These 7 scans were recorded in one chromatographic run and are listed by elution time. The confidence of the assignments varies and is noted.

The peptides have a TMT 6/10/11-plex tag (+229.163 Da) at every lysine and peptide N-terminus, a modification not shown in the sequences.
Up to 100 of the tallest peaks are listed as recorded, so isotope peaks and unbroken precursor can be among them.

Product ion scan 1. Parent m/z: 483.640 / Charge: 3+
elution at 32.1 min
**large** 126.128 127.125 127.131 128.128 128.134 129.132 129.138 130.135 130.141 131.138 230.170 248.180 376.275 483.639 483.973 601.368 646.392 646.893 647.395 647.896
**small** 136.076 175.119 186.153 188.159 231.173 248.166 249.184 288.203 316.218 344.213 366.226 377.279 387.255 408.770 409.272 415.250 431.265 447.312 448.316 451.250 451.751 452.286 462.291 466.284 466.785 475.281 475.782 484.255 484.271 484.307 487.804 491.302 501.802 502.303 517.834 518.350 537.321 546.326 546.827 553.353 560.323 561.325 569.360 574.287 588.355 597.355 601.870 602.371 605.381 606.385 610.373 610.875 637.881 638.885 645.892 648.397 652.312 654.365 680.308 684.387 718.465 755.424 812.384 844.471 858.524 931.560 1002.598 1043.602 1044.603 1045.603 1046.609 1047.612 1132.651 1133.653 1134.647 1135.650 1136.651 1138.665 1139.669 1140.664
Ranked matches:
* AKASDAAK - 55%
Measured neutral mass: 1447.898 Da
Fragment assignments: {"126.13": "reporter ion", "127.13": "reporter ion", "127.13": "reporter ion", "128.13": "reporter ion", "128.13": "reporter ion", "129.13": "reporter ion", "129.14": "reporter ion", "130.14": "reporter ion", "130.14": "reporter ion", "131.14": "reporter ion", "230.17": "tag ion", "231.17": "tag ion iso1", "376.28": "y1", "377.28": "y1 iso1", "408.77": "b4^2", "409.27": "b4^2 iso1", "447.31": "y2", "448.32": "y2 iso1", "466.28": "b5^2", "466.79": "b5^2 iso1", "483.64": "prec^3", "483.97": "prec^3 iso1", "484.31": "prec^3 iso2", "501.80": "b6^2", "502.30": "b6^2 iso1", "518.35": "y3", "537.32": "b7^2", "931.56": "b5", "1002.60": "b6"}

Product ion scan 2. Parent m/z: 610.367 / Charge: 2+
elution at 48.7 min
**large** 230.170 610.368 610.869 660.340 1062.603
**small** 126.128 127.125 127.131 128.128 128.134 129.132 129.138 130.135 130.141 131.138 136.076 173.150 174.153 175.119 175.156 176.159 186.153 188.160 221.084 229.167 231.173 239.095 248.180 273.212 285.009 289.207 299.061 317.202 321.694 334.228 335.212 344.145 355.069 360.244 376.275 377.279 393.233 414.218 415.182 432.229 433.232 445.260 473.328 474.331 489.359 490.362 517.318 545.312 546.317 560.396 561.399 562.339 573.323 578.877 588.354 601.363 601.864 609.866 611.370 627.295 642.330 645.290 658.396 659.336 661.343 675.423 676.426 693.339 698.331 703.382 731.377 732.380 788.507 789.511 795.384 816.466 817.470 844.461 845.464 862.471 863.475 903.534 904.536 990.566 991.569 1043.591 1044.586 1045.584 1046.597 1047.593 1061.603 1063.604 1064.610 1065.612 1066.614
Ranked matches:
* SDLDAIK - 90%
Bond coverage: 6 of 6
Protein's organism: Drosophila melanogaster
Measured neutral mass: 1218.719 Da
Fragment assignments: {"126.13": "reporter ion", "127.13": "reporter ion", "127.13": "reporter ion", "128.13": "reporter ion", "128.13": "reporter ion", "129.13": "reporter ion", "129.14": "reporter ion", "130.14": "reporter ion", "130.14": "reporter ion", "131.14": "reporter ion", "230.17": "tag ion", "231.17": "tag ion iso1", "289.21": "a1", "317.20": "b1", "344.15": "DLD internal", "376.28": "y1", "377.28": "y1 iso1", "414.22": "b2-H2O", "415.18": "DLDA internal", "432.23": "b2", "433.23": "b2 iso1", "489.36": "y2", "490.36": "y2 iso1", "517.32": "a3", "545.31": "b3", "546.32": "b3 iso1", "560.40": "y3", "561.40": "y3 iso1", "601.36": "prec-H2O^2", "601.86": "prec-H2O^2 iso1", "610.37": "prec^2", "610.87": "prec^2 iso1", "611.37": "prec^2 iso2", "642.33": "b4-H2O", "658.40": "y4-NH3", "660.34": "b4", "661.34": "b4 iso1", "675.42": "y4", "676.43": "y4 iso1", "703.38": "a5", "731.38": "b5", "732.38": "b5 iso1", "788.51": "y5", "789.51": "y5 iso1", "816.47": "a6", "817.47": "a6 iso1", "844.46": "b6", "845.46": "b6 iso1", "903.53": "y6", "904.54": "y6 iso1"}

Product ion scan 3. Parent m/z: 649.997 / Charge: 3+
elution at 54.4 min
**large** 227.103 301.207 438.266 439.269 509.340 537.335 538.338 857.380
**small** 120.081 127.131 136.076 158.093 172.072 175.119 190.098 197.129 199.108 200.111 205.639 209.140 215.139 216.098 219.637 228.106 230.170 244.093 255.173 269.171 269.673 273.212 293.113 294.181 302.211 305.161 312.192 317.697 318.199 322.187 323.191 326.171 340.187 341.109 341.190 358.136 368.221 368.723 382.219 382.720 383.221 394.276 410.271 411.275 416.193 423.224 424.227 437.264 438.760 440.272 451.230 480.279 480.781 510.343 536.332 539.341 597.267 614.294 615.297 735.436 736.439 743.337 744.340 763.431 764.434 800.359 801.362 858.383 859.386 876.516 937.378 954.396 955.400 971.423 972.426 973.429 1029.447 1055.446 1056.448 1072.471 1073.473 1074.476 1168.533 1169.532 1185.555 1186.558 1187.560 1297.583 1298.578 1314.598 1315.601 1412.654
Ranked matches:
* AHVPELTNGGEYEFR - 99%
Bond coverage: 14 of 14
Protein's organism: Drosophila melanogaster
Measured neutral mass: 1946.969 Da
Fragment assignments: {"120.08": "imm F", "127.13": "reporter ion", "136.08": "imm Y", "158.09": "y1-NH3", "172.07": "NG internal", "175.12": "y1", "197.13": "VP internal", "199.11": "PE-CO internal", "200.11": "PE-CO internal iso1", "215.14": "LT internal", "216.10": "TN internal", "219.64": "b2^2", "227.10": "PE internal", "228.11": "PE internal iso1", "230.17": "tag ion", "244.09": "GGE internal", "269.17": "b3^2", "269.67": "b3^2 iso1", "273.21": "a1", "293.11": "EY internal", "301.21": "b1", "302.21": "b1 iso1", "305.16": "y2-NH3", "317.70": "b4^2", "318.20": "b4^2 iso1", "322.19": "y2", "323.19": "y2 iso1", "326.17": "VPE internal", "340.19": "PEL internal", "341.19": "PEL internal iso1", "358.14": "NGGE internal", "382.22": "b5^2", "382.72": "b5^2 iso1", "383.22": "b5^2 iso2", "410.27": "a2", "411.28": "a2 iso1", "438.27": "b2", "438.76": "b6^2", "439.27": "b2 iso1", "440.27": "b2 iso2", "451.23": "y3", "480.28": "b7-H2O^2", "480.78": "b7-H2O^2 iso1", "509.34": "a3", "510.34": "a3 iso1", "537.34": "b3", "538.34": "b3 iso1", "539.34": "b3 iso2", "597.27": "y4-NH3", "614.29": "y4", "615.30": "y4 iso1", "735.44": "a5", "736.44": "a5 iso1", "743.34": "y5", "744.34": "y5 iso1", "763.43": "b5", "764.43": "b5 iso1", "800.36": "y6", "801.36": "y6 iso1", "857.38": "y7", "858.38": "y7 iso1", "859.39": "y7 iso2", "876.52": "b6", "954.40": "y8-NH3", "955.40": "y8-NH3 iso1", "971.42": "y8", "972.43": "y8 iso1", "973.43": "y8 iso2", "1055.45": "y9-NH3", "1056.45": "y9-NH3 iso1", "1072.47": "y9", "1073.47": "y9 iso1", "1074.48": "y9 iso2", "1168.53": "y10-NH3", "1169.53": "y10-NH3 iso1", "1185.56": "y10", "1186.56": "y10 iso1", "1187.56": "y10 iso2", "1314.60": "y11", "1315.60": "y11 iso1"}

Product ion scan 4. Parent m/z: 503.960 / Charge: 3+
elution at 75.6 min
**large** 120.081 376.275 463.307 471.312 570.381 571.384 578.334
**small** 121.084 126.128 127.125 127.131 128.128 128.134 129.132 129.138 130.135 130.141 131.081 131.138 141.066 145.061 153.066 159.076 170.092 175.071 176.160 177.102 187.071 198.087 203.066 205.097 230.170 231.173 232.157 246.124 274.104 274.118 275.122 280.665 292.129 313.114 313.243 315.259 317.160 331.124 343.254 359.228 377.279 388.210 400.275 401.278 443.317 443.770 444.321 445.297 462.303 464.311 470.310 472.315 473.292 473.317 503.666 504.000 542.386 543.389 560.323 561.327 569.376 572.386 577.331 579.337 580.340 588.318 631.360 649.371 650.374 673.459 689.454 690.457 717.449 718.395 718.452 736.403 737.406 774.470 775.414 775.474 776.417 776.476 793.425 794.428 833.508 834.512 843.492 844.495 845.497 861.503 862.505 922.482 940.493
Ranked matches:
* LGAVFGSADSK - 99%
Bond coverage: 10 of 10
Protein's organism: Drosophila melanogaster
Measured neutral mass: 1508.858 Da
Fragment assignments: {"120.08": "imm F", "121.08": "imm F iso1", "126.13": "reporter ion", "127.13": "reporter ion", "127.13": "reporter ion", "128.13": "reporter ion", "128.13": "reporter ion", "129.13": "reporter ion", "129.14": "reporter ion", "130.14": "reporter ion", "130.14": "reporter ion", "131.08": "SA-CO internal", "131.14": "reporter ion", "141.07": "SA-H2O internal", "145.06": "GS internal", "159.08": "SA internal", "175.07": "DS-CO internal", "177.10": "FG-CO internal", "187.07": "AD internal", "203.07": "DS internal", "205.10": "FG internal", "230.17": "tag ion", "231.17": "tag ion iso1", "232.16": "y2^2", "274.10": "SAD internal", "274.12": "FGS-H2O internal", "275.12": "FGS-H2O internal iso1", "280.67": "y3-H2O^2", "292.13": "FGS internal", "315.26": "a1", "331.12": "GSAD internal", "343.25": "b1", "376.28": "y1", "377.28": "y1 iso1", "388.21": "y6-H2O^2", "400.28": "b2", "401.28": "b2 iso1", "443.32": "a3", "444.32": "a3 iso1", "445.30": "y2-H2O", "463.31": "y2", "464.31": "y2 iso1", "471.31": "b3", "472.32": "b3 iso1", "473.32": "b3 iso2", "542.39": "a4", "543.39": "a4 iso1", "560.32": "y3-H2O", "561.33": "y3-H2O iso1", "570.38": "b4", "571.38": "b4 iso1", "572.39": "b4 iso2", "578.33": "y3", "579.34": "y3 iso1", "580.34": "y3 iso2", "631.36": "y4-H2O", "649.37": "y4", "650.37": "y4 iso1", "689.45": "a5", "690.46": "a5 iso1", "717.45": "b5", "718.40": "y5-H2O", "718.45": "b5 iso1", "736.40": "y5", "737.41": "y5 iso1", "774.47": "b6", "775.41": "y6-H2O", "775.47": "b6 iso1", "776.42": "y6-H2O iso1", "776.48": "b6 iso2", "793.43": "y6", "794.43": "y6 iso1", "833.51": "a7", "834.51": "a7 iso1", "843.49": "b7-H2O", "844.50": "b7-H2O iso1", "845.50": "b7-H2O iso2", "861.50": "b7", "862.51": "b7 iso1", "922.48": "y7-H2O", "940.49": "y7"}

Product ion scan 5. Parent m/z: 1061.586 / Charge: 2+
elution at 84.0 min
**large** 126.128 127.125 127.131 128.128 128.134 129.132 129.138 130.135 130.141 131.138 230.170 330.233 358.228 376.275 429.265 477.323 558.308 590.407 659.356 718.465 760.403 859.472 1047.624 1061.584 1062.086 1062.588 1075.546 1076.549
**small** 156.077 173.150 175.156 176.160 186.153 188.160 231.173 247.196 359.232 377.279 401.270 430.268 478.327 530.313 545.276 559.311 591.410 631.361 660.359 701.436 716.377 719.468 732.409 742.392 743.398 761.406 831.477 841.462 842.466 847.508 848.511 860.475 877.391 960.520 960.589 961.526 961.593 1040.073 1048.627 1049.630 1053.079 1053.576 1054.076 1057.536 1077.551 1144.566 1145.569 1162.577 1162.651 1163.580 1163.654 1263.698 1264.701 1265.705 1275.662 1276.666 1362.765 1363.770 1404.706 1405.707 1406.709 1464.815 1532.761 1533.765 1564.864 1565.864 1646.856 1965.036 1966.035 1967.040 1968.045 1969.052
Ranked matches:
* QAETTVTDSLEQLTK - 99%
Bond coverage: 14 of 14
Protein's organism: Drosophila melanogaster
Measured neutral mass: 2121.157 Da
Fragment assignments: {"126.13": "reporter ion", "127.13": "reporter ion", "127.13": "reporter ion", "128.13": "reporter ion", "128.13": "reporter ion", "129.13": "reporter ion", "129.14": "reporter ion", "130.14": "reporter ion", "130.14": "reporter ion", "131.14": "reporter ion", "230.17": "tag ion", "231.17": "tag ion iso1", "330.23": "a1", "358.23": "b1", "359.23": "b1 iso1", "376.28": "y1", "377.28": "y1 iso1", "401.27": "a2", "429.27": "b2", "430.27": "b2 iso1", "477.32": "y2", "478.33": "y2 iso1", "530.31": "a3", "558.31": "b3", "559.31": "b3 iso1", "590.41": "y3", "591.41": "y3 iso1", "631.36": "a4", "659.36": "b4", "660.36": "b4 iso1", "701.44": "y4-NH3", "718.47": "y4", "719.47": "y4 iso1", "732.41": "y11^2", "742.39": "b5-H2O", "743.40": "b5-H2O iso1", "760.40": "b5", "761.41": "b5 iso1", "831.48": "a6", "841.46": "b6-H2O", "842.47": "b6-H2O iso1", "847.51": "y5", "848.51": "y5 iso1", "859.47": "b6", "860.48": "b6 iso1", "960.52": "b7", "960.59": "y6", "961.53": "b7 iso1", "961.59": "y6 iso1", "1047.62": "y7", "1048.63": "y7 iso1", "1049.63": "y7 iso2", "1053.08": "prec-NH3^2", "1053.58": "prec-NH3^2 iso1", "1054.08": "prec-NH3^2 iso2", "1057.54": "b8-H2O", "1061.58": "prec^2", "1075.55": "b8", "1076.55": "b8 iso1", "1077.55": "b8 iso2", "1144.57": "b9-H2O", "1145.57": "b9-H2O iso1", "1162.58": "b9", "1162.65": "y8", "1163.58": "b9 iso1", "1163.65": "y8 iso1", "1263.70": "y9", "1264.70": "y9 iso1", "1265.71": "y9 iso2", "1275.66": "b10", "1276.67": "b10 iso1", "1362.77": "y10", "1363.77": "y10 iso1", "1404.71": "b11", "1405.71": "b11 iso1", "1406.71": "b11 iso2", "1532.76": "b12", "1533.77": "b12 iso1", "1564.86": "y12", "1565.86": "y12 iso1"}

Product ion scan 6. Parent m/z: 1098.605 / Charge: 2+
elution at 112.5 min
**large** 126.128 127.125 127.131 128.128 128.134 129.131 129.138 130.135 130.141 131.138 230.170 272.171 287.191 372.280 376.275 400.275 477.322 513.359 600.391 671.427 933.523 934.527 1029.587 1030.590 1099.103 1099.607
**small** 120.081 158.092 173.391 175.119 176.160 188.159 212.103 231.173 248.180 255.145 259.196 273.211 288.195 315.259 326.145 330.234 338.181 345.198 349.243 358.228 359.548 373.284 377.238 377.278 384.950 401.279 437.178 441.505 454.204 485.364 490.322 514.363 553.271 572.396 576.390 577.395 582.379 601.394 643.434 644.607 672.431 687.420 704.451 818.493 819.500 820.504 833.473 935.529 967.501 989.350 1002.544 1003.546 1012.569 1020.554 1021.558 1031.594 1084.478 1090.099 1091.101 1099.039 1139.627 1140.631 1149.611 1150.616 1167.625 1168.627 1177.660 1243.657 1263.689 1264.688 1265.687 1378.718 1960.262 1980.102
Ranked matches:
* GILSAFDSFPNNQVTK - 99%
Bond coverage: 14 of 15
Measured neutral mass: 2195.195 Da
Fragment assignments: {"120.08": "imm F", "126.13": "reporter ion", "127.13": "reporter ion", "127.13": "reporter ion", "128.13": "reporter ion", "128.13": "reporter ion", "129.13": "reporter ion", "129.14": "reporter ion", "130.14": "reporter ion", "130.14": "reporter ion", "131.14": "reporter ion", "212.10": "PN internal", "230.17": "tag ion", "231.17": "tag ion iso1", "259.20": "a1", "287.19": "b1", "288.20": "b1 iso1", "326.15": "PNN internal", "372.28": "a2", "373.28": "a2 iso1", "376.28": "y1", "377.28": "y1 iso1", "400.28": "b2", "401.28": "b2 iso1", "454.20": "PNNQ internal", "477.32": "y2", "485.36": "a3", "513.36": "b3", "514.36": "b3 iso1", "553.27": "PNNQV internal", "572.40": "a4", "576.39": "y3", "577.40": "y3 iso1", "582.38": "b4-H2O", "600.39": "b4", "601.39": "b4 iso1", "643.43": "a5", "671.43": "b5", "672.43": "b5 iso1", "687.42": "y4-NH3", "704.45": "y4", "818.49": "b6", "819.50": "b6 iso1", "820.50": "b6 iso2", "933.52": "b7", "934.53": "b7 iso1", "935.53": "b7 iso2", "1002.54": "b8-H2O", "1003.55": "b8-H2O iso1", "1012.57": "y7-NH3", "1020.55": "b8", "1021.56": "b8 iso1", "1029.59": "y7", "1030.59": "y7 iso1", "1031.59": "y7 iso2", "1090.10": "prec-NH3^2", "1139.63": "a9", "1140.63": "a9 iso1", "1149.61": "b9-H2O", "1167.63": "b9", "1168.63": "b9 iso1", "1263.69": "y9", "1264.69": "y9 iso1", "1265.69": "y9 iso2", "1378.72": "b11"}

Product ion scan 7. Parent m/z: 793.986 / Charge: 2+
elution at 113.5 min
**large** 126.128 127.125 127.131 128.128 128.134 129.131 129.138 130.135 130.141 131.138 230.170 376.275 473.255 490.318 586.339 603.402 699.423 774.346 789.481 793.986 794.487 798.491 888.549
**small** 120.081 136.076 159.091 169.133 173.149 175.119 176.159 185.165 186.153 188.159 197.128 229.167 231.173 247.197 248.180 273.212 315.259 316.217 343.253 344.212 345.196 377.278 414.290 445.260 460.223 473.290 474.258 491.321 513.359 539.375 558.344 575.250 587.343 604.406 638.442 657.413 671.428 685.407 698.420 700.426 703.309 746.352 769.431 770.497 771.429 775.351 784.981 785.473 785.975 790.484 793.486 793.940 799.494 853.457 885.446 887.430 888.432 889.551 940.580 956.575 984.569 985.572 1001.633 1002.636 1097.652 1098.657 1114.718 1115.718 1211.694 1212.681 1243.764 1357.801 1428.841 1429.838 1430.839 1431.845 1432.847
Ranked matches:
* DQILERLNK - 85%
Bond coverage: 7 of 8
Protein's organism: Drosophila melanogaster
Measured neutral mass: 1585.957 Da
Fragment assignments: {"126.13": "reporter ion", "127.13": "reporter ion", "127.13": "reporter ion", "128.13": "reporter ion", "128.13": "reporter ion", "129.13": "reporter ion", "129.14": "reporter ion", "130.14": "reporter ion", "130.14": "reporter ion", "131.14": "reporter ion", "230.17": "tag ion", "231.17": "tag ion iso1", "345.20": "b1", "376.28": "y1", "377.28": "y1 iso1", "445.26": "a2", "473.26": "b2", "473.29": "y2-NH3", "474.26": "b2 iso1", "490.32": "y2", "491.32": "y2 iso1", "558.34": "a3", "586.34": "b3", "587.34": "b3 iso1", "603.40": "y3", "604.41": "y3 iso1", "671.43": "a4", "699.42": "b4", "700.43": "b4 iso1", "784.98": "prec-H2O^2", "785.47": "prec-NH3^2", "785.98": "prec-NH3^2 iso1", "793.99": "prec^2", "794.49": "prec^2 iso1", "888.55": "y5", "889.55": "y5 iso1", "956.58": "a6", "984.57": "b6", "985.57": "b6 iso1", "1001.63": "y6", "1002.64": "y6 iso1", "1097.65": "b7", "1098.66": "b7 iso1", "1114.72": "y7", "1115.72": "y7 iso1", "1211.69": "b8"}

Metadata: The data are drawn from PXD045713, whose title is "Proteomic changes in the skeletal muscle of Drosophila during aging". Sample organism: Drosophila melanogaster. The study asks how the skeletal muscle proteome of Drosophila changes with age, as part of work on the ubiquitin-conjugating enzyme UBE2D/eff in proteostasis. Thoraces from young (1-week) and old (8-week) male w1118 flies (5 biological replicates each) were TMT-labelled, pooled and fractionated, so every run holds all samples. The protease here was trypsin. The mass spectrometer used was Orbitrap Fusion, with HCD as the fragmentation method.